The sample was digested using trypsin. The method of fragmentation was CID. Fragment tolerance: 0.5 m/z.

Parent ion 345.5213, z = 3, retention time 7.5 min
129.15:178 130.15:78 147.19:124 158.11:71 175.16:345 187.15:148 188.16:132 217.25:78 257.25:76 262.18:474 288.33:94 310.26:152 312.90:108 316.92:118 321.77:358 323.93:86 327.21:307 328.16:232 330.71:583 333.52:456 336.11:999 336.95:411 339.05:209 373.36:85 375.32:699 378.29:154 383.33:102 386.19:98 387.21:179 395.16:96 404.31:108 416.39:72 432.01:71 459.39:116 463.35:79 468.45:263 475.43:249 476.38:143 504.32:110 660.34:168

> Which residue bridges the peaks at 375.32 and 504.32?
Peak-to-peak difference 129.00; matches glutamate (E), residue mass 129.04.

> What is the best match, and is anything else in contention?
VKTDSELSR - 99%

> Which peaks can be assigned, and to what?
y1-NH3: 158.11
y1: 175.16
b5-H2O++: 257.25
y2: 262.18
b6-H2O++: 321.77
b6++: 330.71
y3: 375.32
b7-H2O++: 378.29
b7++: 387.21
y7++: 404.31
y8-H2O++: 459.39
y8++: 468.45
y4: 504.32
b6: 660.34